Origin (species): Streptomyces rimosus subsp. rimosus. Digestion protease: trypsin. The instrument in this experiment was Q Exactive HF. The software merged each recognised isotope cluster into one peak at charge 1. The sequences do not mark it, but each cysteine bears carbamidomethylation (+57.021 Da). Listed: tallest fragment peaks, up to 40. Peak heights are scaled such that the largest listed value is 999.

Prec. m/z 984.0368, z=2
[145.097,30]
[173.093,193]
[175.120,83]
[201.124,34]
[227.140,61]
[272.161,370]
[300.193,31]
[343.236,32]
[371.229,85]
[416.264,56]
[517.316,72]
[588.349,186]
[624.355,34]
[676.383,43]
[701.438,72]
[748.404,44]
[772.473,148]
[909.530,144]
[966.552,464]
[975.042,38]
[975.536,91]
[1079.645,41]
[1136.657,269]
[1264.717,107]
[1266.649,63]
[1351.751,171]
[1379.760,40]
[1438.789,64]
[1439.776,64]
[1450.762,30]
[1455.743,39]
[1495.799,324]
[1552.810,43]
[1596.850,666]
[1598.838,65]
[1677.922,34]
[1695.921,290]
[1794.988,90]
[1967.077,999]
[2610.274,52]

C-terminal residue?
R, that is, arginine.

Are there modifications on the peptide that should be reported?
No modifications to list.

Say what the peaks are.
| m/z | ion |
|---|---|
| 1967.077 | precursor |
| 1596.850 | y17 |
| 966.552 | y10 |
| 272.161 | b3 |
| 1495.799 | y16 |
| 1695.921 | y18 |
| 1136.657 | y12 |
| 173.093 | b2 |
| 588.349 | y6 |
| 1351.751 | y14 |
| 772.473 | y8 |
| 909.530 | y9 |
| 1264.717 | y13 |
| 975.536 | precursor-NH3^2 |
| 1794.988 | y19 |
| 371.229 | b4 |
| 175.120 | y1 |
| 517.316 | y5 |
| 701.438 | y7 |
| 1438.789 | y15 |
| 1266.649 | b14 |
| 416.264 | y4 |
| 748.404 | y16^2 |
| 676.383 | y14^2 |
| 1079.645 | y11 |
| 975.042 | precursor-H2O^2 |
| 201.124 | internal VT |
| 1677.922 | y18-H2O |
| 624.355 | y13-NH3^2 |
| 343.236 | a4 |
| 300.193 | internal VVT |
| 1450.762 | b16 |
| 145.097 | a2 |

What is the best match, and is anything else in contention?
TAVVTGSSQGIGHAIATGLAR
Reliability: secure, 99%

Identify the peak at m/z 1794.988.
For m/z 1794.988, the assignment is y19: the last 19 residues (VVTGSSQGIGHAIATGLAR), charge 1+.

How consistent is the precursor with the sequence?
m/z (calc) = 984.0371; error = -0.3 ppm.

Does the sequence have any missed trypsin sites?
The peptide contains none.

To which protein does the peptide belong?
3-oxoacyl-[acyl-carrier-protein] reductase FabG (fabG15, A0ABY3ZCI7), residues 9 to 29.